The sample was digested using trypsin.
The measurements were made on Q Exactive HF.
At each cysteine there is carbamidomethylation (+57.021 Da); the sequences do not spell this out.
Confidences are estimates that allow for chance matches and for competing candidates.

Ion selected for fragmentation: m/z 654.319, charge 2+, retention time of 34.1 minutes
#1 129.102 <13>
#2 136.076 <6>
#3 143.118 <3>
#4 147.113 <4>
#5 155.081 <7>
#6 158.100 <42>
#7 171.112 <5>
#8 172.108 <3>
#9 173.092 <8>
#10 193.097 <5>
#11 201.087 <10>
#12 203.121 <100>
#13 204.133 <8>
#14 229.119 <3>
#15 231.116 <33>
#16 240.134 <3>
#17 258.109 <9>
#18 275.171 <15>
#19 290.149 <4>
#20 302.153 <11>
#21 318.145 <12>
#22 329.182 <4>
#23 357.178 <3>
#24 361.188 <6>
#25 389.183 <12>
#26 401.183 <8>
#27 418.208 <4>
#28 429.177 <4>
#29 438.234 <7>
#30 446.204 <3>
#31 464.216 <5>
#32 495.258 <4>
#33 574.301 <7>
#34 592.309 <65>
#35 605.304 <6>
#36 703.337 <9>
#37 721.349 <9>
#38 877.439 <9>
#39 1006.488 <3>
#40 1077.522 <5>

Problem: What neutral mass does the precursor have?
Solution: The calculation (m/z − 1.00728) × 2 returns 1306.623 Da.

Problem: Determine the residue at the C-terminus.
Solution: K (lysine).

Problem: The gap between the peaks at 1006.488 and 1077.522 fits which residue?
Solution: The peaks are 71.034 apart, matching alanine (A) with residue mass 71.037.

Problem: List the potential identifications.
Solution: MVAEGVEPGYAGK
Estimated probability: 0.99
Could also be: none in contention

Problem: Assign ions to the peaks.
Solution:
y1-H2O 129.10
Y immonium 136.08
int VA-CO 143.12
y1 147.11
int PG 155.08
int VA 171.11
int AE-CO 173.09
int AE 201.09
a2 203.12
y2 204.13
int VE 229.12
b2 231.12
int AEG 258.11
y3 275.17
b3 302.15
int PGY 318.15
int VAEG 357.18
int PGYA 389.18
y4 438.23
int PGYAG 446.20
y5 495.26
y6 592.31
y7-H2O 703.34
y7 721.35
y9 877.44
y10 1006.49
y11 1077.52

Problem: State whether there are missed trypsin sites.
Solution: There are none.

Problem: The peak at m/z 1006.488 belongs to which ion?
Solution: The ion at m/z 1006.488 is y10, corresponding to the last 10 residues (EGVEPGYAGK), charge 1+.

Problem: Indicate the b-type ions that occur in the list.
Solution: b2 and b3.